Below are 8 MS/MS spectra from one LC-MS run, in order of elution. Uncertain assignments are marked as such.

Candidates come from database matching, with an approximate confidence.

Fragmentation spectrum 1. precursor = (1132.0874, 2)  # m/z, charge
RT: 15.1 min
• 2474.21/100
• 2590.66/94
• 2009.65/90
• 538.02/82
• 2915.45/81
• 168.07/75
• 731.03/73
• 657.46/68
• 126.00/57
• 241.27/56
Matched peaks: 657.46 (y(6))
Putative peptide: DWESQFTFKYHHVGKLLK (0.40)

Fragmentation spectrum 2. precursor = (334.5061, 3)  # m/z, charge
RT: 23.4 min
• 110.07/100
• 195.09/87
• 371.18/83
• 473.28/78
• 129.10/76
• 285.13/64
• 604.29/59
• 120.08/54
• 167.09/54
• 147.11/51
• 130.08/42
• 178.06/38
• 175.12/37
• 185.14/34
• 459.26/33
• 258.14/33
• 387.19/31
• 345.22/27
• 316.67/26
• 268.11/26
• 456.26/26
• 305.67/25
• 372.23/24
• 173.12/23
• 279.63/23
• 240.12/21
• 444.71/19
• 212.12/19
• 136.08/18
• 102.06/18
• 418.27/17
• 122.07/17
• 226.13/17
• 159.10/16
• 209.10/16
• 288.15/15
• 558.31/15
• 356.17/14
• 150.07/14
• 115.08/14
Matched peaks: 147.11 (y(1) +K) | 604.29 (y(5)) | 371.18 (y(6)++ +H) | 444.71 (y(7)++ +F) | 130.08 (y(1)-NH3) | 387.19 (y(3)-NH3) | 226.13 (b(4)-H2O++) | 356.17 (int FHA) | 102.06 (imm(E)) | 110.07 (imm(H)) | 120.08 (imm(F))
Putative peptide: LFHAEQEK (0.99)
PTMs: none
Bond coverage: 4 of 7

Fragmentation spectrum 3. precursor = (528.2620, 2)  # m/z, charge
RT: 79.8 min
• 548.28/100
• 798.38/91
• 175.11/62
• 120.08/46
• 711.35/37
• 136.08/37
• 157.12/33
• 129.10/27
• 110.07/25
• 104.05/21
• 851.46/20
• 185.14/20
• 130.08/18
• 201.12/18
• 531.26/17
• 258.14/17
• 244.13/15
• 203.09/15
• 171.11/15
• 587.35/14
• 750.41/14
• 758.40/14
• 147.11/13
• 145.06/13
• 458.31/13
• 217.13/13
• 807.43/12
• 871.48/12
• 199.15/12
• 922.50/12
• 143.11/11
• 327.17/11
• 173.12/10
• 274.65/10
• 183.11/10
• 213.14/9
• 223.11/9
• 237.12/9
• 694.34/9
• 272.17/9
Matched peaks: 548.28 (y(4)) | 274.65 (y(4)++) | 711.35 (y(5) +Y) | 798.38 (y(6) +S) | 258.14 (b(3) +SGL) | 531.26 (y(4)-NH3) | 327.17 (b(4)-H2O) | 183.11 (int LS-H2O) | 201.12 (int LS) | 120.08 (imm(F)) | 136.08 (imm(Y))
Putative peptide: SGLSYPFER (0.90)
PTMs: none
Bond coverage: 3 of 8
From protein: LEM domain-containing protein 2 (LEMD2, A0A8V1AFN1)
Location: 335-343

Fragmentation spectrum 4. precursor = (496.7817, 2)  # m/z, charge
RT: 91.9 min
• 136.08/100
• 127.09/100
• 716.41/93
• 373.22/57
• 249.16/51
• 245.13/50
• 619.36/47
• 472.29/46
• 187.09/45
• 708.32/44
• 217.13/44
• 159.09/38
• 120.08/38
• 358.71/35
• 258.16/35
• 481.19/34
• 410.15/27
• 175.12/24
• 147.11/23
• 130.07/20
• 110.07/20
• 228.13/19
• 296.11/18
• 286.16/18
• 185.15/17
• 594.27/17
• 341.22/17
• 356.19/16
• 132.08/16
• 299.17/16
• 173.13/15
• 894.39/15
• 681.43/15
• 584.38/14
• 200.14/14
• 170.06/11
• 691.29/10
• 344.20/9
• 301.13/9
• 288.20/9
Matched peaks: 175.12 (y(1) +R) | 373.22 (y(3) +PT) | 472.29 (y(4) +V) | 619.36 (y(5) +F) | 716.41 (y(6) +P) | 358.71 (y(6)++) | 258.16 (y(2)-H2O) | 228.13 (y(4)-NH3++) | 249.16 (a(2)) | 217.13 (int PF-CO) | 245.13 (int PF) | 344.20 (int PFV) | 120.08 (imm(F)) | 136.08 (imm(Y))
Putative peptide: YLPFVPTR (0.90)
PTMs: none
Bond coverage: 5 of 7
From protein: Fibromodulin (FMOD, P51887)
Location: 103-110
Looks chimeric with: VWNLANC[Methylthio]K (2+, m/z 497.23): 147.11 (y(1)) | 286.16 (b(2)) | 296.11 (y(2)) | 410.15 (y(3)) | 481.19 (y(4)) | 594.27 (y(5)) | 708.32 (y(6)) | 894.39 (y(7))

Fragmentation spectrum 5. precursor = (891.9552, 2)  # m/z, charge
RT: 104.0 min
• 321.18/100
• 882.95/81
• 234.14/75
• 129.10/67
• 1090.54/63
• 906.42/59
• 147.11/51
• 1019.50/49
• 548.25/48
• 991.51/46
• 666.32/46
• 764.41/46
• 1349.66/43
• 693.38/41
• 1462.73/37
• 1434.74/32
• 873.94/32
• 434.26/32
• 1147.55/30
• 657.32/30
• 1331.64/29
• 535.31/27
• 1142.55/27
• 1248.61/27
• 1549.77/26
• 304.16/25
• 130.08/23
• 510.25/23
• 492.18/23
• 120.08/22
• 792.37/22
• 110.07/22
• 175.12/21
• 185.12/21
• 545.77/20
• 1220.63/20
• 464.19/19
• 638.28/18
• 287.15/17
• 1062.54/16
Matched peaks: 147.11 (y(1) +K) | 234.14 (y(2) +S) | 321.18 (y(3) +S) | 434.26 (y(4) +L) | 535.31 (y(5) +T) | 693.38 (y(7) +GT) | 764.41 (y(8) +A) | 548.25 (b(4)) | 792.37 (b(6) +LM) | 906.42 (b(7) +N) | 1019.50 (b(8) +I) | 510.25 (b(8)++) | 1090.54 (b(9) +A) | 545.77 (b(9)++) | 1147.55 (b(10) +G) | 1248.61 (b(11) +T) | 1349.66 (b(12) +T) | 1462.73 (b(13) +L) | 1549.77 (b(14) +S) | 129.10 (y(1)-H2O) | 287.15 (b(2)-NH3) | 1331.64 (b(12)-H2O) | 666.32 (b(12)-H2O++) | 1062.54 (a(9)) | 1434.74 (a(13)) | 882.95 (prec-H2O++) | 120.08 (imm(F))
Putative peptide: FREDLMNIAGTTLSSK (0.99)
PTMs: none
Bond coverage: 11 of 15
From protein: T-complex protein 1 subunit beta (CCT2, A0A8V0YCP2)
Location: 167-182

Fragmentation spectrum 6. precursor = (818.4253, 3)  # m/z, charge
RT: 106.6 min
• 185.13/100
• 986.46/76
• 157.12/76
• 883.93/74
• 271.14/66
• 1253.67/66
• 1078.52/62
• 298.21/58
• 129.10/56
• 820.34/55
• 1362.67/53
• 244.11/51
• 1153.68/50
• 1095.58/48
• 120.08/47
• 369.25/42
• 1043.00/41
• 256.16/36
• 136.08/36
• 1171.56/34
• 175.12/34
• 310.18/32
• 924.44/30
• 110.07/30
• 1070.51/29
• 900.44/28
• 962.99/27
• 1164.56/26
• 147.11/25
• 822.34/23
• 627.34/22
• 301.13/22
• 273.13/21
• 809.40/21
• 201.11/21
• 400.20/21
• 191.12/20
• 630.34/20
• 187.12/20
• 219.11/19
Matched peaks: 147.11 (y(1) +K) | 310.18 (y(2) +Y) | 1164.56 (y(11)) | 1362.67 (y(13) +PT) | 900.44 (y(17)++) | 986.46 (y(19)++ +GD) | 1043.00 (y(20)++ +L) | 1078.52 (y(21)++ +A) | 185.13 (b(2) +LA) | 298.21 (b(3) +I) | 369.25 (b(4) +A) | 256.16 (int AIA) | 110.07 (imm(H)) | 136.08 (imm(Y))
Putative peptide: LAIALGDSVNHPTPMAAAANEVYK (0.90)
PTMs: none
Bond coverage: 9 of 23
From protein: Cytokine-like nuclear factor N-PAC (GLYR1, Q5ZLS7)
Location: 509-532

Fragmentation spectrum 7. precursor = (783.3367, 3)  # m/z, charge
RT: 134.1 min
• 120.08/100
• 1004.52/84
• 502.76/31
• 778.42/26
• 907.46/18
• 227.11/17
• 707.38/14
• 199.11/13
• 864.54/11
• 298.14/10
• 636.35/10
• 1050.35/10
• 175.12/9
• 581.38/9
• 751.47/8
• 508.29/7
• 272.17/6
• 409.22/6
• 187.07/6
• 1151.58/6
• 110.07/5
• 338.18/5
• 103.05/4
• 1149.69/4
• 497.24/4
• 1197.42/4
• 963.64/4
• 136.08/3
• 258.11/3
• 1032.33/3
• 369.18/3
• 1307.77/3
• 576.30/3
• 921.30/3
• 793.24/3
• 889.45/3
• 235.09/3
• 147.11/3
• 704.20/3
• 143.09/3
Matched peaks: 175.12 (y(1) +R) | 338.18 (y(2) +Y) | 409.22 (y(3) +A) | 508.29 (y(4) +V) | 636.35 (y(5) +Q) | 707.38 (y(6) +A) | 778.42 (y(7) +A) | 907.46 (y(8) +E) | 1004.52 (y(9) +P) | 502.76 (y(9)++) | 1151.58 (y(10) +F) | 576.30 (y(10)++) | 921.30 (b(10)) | 1050.35 (b(11) +E) | 1197.42 (b(12) +F) | 889.45 (y(8)-H2O) | 704.20 (b(7)-H2O) | 1032.33 (b(11)-H2O) | 235.09 (a(2)) | 298.14 (int PEA) | 369.18 (int PEAA) | 497.24 (int PEAAQ) | 120.08 (imm(F)) | 136.08 (imm(Y))
Putative peptide: LC[Methylthio]GGDDDAAGEFFPEAAQVAYR (0.99)
PTMs: methylthio (MMTS) blocking on C2
Bond coverage: 12 of 21

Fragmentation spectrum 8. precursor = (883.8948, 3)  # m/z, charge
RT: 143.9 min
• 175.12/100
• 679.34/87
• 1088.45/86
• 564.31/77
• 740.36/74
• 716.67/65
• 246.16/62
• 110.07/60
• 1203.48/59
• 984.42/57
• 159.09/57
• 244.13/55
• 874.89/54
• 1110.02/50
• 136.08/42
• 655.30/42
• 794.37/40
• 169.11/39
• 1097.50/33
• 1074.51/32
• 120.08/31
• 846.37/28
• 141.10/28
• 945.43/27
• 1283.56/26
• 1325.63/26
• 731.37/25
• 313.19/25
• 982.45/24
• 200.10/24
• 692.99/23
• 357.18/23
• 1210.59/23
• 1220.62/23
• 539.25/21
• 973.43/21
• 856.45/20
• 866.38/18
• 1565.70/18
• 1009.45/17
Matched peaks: -
Putative peptide: unknown

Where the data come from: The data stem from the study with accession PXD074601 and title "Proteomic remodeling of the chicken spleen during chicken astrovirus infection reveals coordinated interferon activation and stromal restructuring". The sample is from Gallus gallus. Conditions of this sample: strain: specific-pathogen-free White Leghorn; material: spleen; time: 4 days post-infection. Protein digestion was performed with trypsin. The instrument used was Q Exactive.